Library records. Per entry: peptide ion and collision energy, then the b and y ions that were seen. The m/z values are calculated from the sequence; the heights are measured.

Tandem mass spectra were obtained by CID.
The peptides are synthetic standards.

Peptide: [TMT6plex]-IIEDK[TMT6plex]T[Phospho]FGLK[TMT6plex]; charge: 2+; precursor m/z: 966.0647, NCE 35
<pre>
mass 343.254 i 10 ann b1
mass 376.276 i 27 ann y1
mass 456.338 i 16 ann b2
mass 489.360 i 12 ann y2
mass 529.337 i 1 ann b5(2+)
mass 546.381 i 22 ann y3
mass 585.381 i 17 ann b3
mass 616.364 i 12 ann y6(2+)
mass 619.844 i 12 ann b6(2+)
mass 673.878 i 8 ann y7(2+)
mass 693.450 i 80 ann y4
mass 700.408 i 100 ann b4
mass 721.888 i 5 ann b8(2+)
mass 738.399 i 4 ann y8(2+)
mass 778.430 i 34 ann b9(2+)
mass 794.941 i 6 ann y9(2+)
mass 874.464 i 6 ann y5
mass 1057.666 i 12 ann b5
mass 1231.722 i 46 ann y6
mass 1238.680 i 2 ann b6
mass 1346.749 i 10 ann y7
mass 1385.748 i 2 ann b7
mass 1442.770 i 9 ann b8
mass 1475.791 i 4 ann y8
mass 1555.854 i 14 ann b9
mass 1588.875 i 4 ann y9
</pre>

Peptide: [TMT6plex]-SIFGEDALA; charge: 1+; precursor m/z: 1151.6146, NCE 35
<pre>
mass 430.286 i 7 ann b2
mass 577.355 i 11 ann b3
mass 634.376 i 6 ann b4
mass 763.419 i 22 ann b5
mass 878.446 i 100 ann b6
mass 949.483 i 70 ann b7
mass 1062.567 i 99 ann b8
</pre>

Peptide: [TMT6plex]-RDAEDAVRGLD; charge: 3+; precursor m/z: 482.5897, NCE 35
<pre>
mass 193.639 i 2 ann b1(2+)
mass 230.629 i 3 ann y4(2+)
mass 247.129 i 2 ann y2
mass 251.153 i 19 ann b2(2+)
mass 286.671 i 2 ann b3(2+)
mass 351.193 i 16 ann b4(2+)
mass 373.196 i 7 ann y7(2+)
mass 386.271 i 2 ann b1
mass 408.706 i 100 ann b5(2+)
mass 444.225 i 56 ann b6(2+)
mass 460.251 i 12 ann y4
mass 473.235 i 8 ann y9(2+)
mass 493.759 i 7 ann b7(2+)
mass 501.298 i 1 ann b2
mass 559.320 i 10 ann y5
mass 571.809 i 2 ann b8(2+)
mass 572.335 i 2 ann b3
mass 600.320 i 3 ann b9(2+)
mass 630.357 i 42 ann y6
mass 656.862 i 2 ann b10(2+)
mass 745.384 i 13 ann y7
mass 874.427 i 2 ann y8
mass 945.464 i 6 ann y9
</pre>

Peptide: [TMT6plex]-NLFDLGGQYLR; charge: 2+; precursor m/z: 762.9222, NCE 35
<pre>
mass 288.203 i 1 ann y2
mass 344.213 i 12 ann b1
mass 451.266 i 3 ann y3
mass 457.297 i 12 ann b2
mass 579.325 i 2 ann y4
mass 591.319 i 2 ann y10(2+)
mass 604.366 i 10 ann b3
mass 636.346 i 4 ann y5
mass 693.368 i 11 ann y6
mass 719.393 i 100 ann b4
mass 806.452 i 92 ann y7
mass 832.477 i 12 ann b5
mass 889.498 i 5 ann b6
mass 921.479 i 12 ann y8
mass 946.520 i 3 ann b7
mass 1068.547 i 15 ann y9
mass 1074.578 i 13 ann b8
mass 1181.631 i 11 ann y10
mass 1237.641 i 7 ann b9
mass 1350.725 i 11 ann b10
</pre>

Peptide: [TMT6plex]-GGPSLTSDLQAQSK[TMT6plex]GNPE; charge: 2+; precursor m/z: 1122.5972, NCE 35
<pre>
mass 344.213 i 2 ann b2
mass 528.298 i 2 ann b4
mass 594.315 i 2 ann y9(2+)
mass 641.382 i 5 ann b5
mass 742.430 i 5 ann b6
mass 773.435 i 4 ann y5
mass 829.462 i 4 ann b7
mass 860.468 i 11 ann y6
mass 902.468 i 5 ann y15(2+)
mass 915.012 i 16 ann b14(2+)
mass 943.523 i 14 ann b15(2+)
mass 944.489 i 45 ann b8
mass 988.526 i 3 ann y7
mass 1000.544 i 100 ann b16(2+)
mass 1049.071 i 21 ann b17(2+)
mass 1057.573 i 14 ann b9
mass 1059.563 i 12 ann y8
mass 1185.631 i 9 ann b10
mass 1187.622 i 4 ann y9
mass 1256.668 i 3 ann b11
mass 1300.706 i 22 ann y10
mass 1384.727 i 10 ann b12
mass 1415.733 i 1 ann y11
mass 1471.759 i 2 ann b13
mass 1502.765 i 5 ann y12
mass 1603.812 i 5 ann y13
</pre>

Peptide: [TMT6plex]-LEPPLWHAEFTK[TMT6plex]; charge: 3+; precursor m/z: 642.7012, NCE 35
<pre>
mass 343.254 i 4 ann b1
mass 376.276 i 16 ann y1
mass 377.221 i 2 ann y4(2+)
mass 472.297 i 42 ann b2
mass 477.323 i 40 ann y2
mass 481.269 i 38 ann y6(2+)
mass 551.816 i 77 ann b7(2+)
mass 569.350 i 6 ann b3
mass 574.309 i 7 ann y7(2+)
mass 587.335 i 79 ann b8(2+)
mass 624.392 i 62 ann y3
mass 630.851 i 5 ann y8(2+)
mass 651.856 i 48 ann b9(2+)
mass 679.377 i 2 ann y9(2+)
mass 725.390 i 35 ann b10(2+)
mass 727.903 i 45 ann y10(2+)
mass 753.434 i 92 ann y4
mass 775.914 i 3 ann b11(2+)
mass 779.486 i 53 ann b5
mass 824.472 i 100 ann y5
mass 961.530 i 12 ann y6
mass 965.566 i 86 ann b6
mass 1102.625 i 1 ann b7
mass 1147.610 i 2 ann y7
</pre>

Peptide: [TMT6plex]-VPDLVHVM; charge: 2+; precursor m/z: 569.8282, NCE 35
<pre>
mass 249.127 i 1 ann y2
mass 329.239 i 3 ann b1
mass 386.186 i 8 ann y3
mass 445.768 i 100 ann b6(2+)
mass 485.254 i 1 ann y4
mass 495.303 i 58 ann b7(2+)
mass 541.318 i 19 ann b3
mass 598.338 i 5 ann y5
mass 654.402 i 4 ann b4
mass 753.471 i 38 ann b5
mass 810.418 i 3 ann y7
mass 890.530 i 3 ann b6
</pre>

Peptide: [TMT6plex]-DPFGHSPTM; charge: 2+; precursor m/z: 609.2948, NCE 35
<pre>
mass 251.106 i 8 ann y2
mass 286.628 i 1 ann y5(2+)
mass 345.197 i 31 ann b1
mass 348.159 i 43 ann y3
mass 392.203 i 8 ann b5(2+)
mass 435.191 i 15 ann y4
mass 435.719 i 31 ann b6(2+)
mass 437.200 i 1 ann y8(2+)
mass 484.245 i 8 ann b7(2+)
mass 534.769 i 32 ann b8(2+)
mass 572.250 i 5 ann y5
mass 589.318 i 7 ann b3
mass 629.271 i 2 ann y6
mass 646.340 i 11 ann b4
mass 783.399 i 42 ann b5
mass 870.431 i 100 ann b6
mass 873.392 i 22 ann y8
</pre>

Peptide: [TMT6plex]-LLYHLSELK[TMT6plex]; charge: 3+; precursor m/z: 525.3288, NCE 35
<pre>
mass 343.254 i 1 ann b1
mass 376.276 i 37 ann y1
mass 378.734 i 100 ann b4(2+)
mass 409.763 i 4 ann y5(2+)
mass 435.276 i 65 ann b5(2+)
mass 456.338 i 5 ann b2
mass 478.292 i 30 ann y6(2+)
mass 489.360 i 38 ann y2
mass 543.313 i 29 ann b7(2+)
mass 599.855 i 16 ann b8(2+)
mass 618.402 i 30 ann y3
mass 619.402 i 56 ann b3
mass 705.434 i 90 ann y4
mass 756.461 i 29 ann b4
mass 818.518 i 16 ann y5
mass 869.545 i 1 ann b5
</pre>

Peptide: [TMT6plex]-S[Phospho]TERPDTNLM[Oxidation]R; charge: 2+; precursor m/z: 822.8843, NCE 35
<pre>
mass 397.169 i 2 ann b1
mass 431.708 i 2 ann y7(2+)
mass 435.238 i 1 ann y3
mass 498.216 i 1 ann b2
mass 509.759 i 2 ann y8(2+)
mass 549.281 i 3 ann y4
mass 574.280 i 2 ann y9(2+)
mass 624.804 i 2 ann y10(2+)
mass 627.259 i 6 ann b3
mass 650.329 i 36 ann y5
mass 662.311 i 2 ann b9(2+)
mass 735.828 i 5 ann b10(2+)
mass 765.356 i 100 ann y6
mass 783.360 i 32 ann b4
mass 862.409 i 11 ann y7
mass 995.440 i 21 ann b6
mass 1018.510 i 7 ann y8
mass 1147.552 i 2 ann y9
mass 1248.600 i 1 ann y10
mass 1470.650 i 2 ann b10
</pre>